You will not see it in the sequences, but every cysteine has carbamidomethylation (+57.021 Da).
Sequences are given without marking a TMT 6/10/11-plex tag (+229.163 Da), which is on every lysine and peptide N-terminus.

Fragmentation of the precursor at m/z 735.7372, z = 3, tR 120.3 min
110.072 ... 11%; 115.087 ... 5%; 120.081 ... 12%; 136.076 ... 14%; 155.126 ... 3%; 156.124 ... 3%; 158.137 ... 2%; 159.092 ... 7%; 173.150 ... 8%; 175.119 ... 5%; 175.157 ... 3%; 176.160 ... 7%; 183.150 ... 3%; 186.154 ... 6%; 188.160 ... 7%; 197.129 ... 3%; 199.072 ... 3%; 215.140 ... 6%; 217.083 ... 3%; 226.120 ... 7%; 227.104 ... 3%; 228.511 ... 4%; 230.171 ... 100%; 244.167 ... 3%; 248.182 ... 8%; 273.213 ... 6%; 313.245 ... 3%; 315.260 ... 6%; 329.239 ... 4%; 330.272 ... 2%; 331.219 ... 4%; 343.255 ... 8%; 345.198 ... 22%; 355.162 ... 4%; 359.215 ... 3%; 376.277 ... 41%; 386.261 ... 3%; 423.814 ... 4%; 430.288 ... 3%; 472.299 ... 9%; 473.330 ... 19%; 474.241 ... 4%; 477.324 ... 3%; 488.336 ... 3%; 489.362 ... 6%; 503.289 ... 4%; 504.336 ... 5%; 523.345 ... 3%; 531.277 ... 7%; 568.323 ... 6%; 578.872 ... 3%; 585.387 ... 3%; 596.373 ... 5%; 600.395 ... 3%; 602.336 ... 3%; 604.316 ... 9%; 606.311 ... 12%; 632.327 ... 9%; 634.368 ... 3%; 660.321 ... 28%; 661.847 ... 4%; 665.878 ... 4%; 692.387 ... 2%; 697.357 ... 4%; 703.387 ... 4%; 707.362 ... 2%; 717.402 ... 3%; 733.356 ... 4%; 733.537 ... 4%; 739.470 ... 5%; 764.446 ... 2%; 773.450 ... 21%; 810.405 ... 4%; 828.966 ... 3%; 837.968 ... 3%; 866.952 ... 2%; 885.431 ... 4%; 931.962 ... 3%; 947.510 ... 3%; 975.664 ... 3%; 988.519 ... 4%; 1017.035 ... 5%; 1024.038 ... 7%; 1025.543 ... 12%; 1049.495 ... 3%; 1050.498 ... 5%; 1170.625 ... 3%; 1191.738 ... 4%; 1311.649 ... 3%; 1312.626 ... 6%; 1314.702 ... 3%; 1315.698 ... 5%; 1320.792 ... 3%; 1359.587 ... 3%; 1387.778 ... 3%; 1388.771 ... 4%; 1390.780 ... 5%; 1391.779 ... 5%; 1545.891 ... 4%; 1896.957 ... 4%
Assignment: DWEPQESEELKK, 99%
Elemental formula: C90[13C]12H160N19[15N]3O31 | Calculated monoisotopic mass: 2204.1933 Da | Precursor error: -1.6 ppm | Intensity explained: 43% | Bonds covered: 9 of 11 | Source protein: Mitochondrial import inner membrane translocase subunit TIM50 (TIM50, Q02776) | Precursor neutral mass: 2204.190 Da | Order taken from the database: P4-Q5, S7-E8
Peaks accounted for: W immonium 159.092 | cleaved tag 230.171 | b_1 345.198 | internal EPQ 355.162 | y_1 376.277 | y_3++ 423.814 | y_4++ 488.336 | a_2 503.289 | b_2 531.277 | y_6++ 596.373 | internal ELK 600.395 | a_3 632.327 | b_3 660.321 | y_2 733.537 | y_9-H2O++ 764.446 | y_9++ 773.450 | y_10-H2O++ 828.966 | y_10++ 837.968 | b_5 885.431 | y_4 975.664 | y_6 1191.738 | y_7 1320.792 | b_9 1359.587 | y_9 1545.891

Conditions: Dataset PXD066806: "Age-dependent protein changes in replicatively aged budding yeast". Sample from Saccharomyces cerevisiae. Nuclei isolated with a kit, bead-beaten in urea buffer, reduced, alkylated, methanol/chloroform precipitated, trypsin digested, C18 desalted, TMT labelled and pooled; nano C18 LC, 2 h gradient, Q Exactive HF-X, HCD MS2. Sample conditions: strain: BY4743 (diploid); material: isolated nuclei. Cleavage enzyme: trypsin.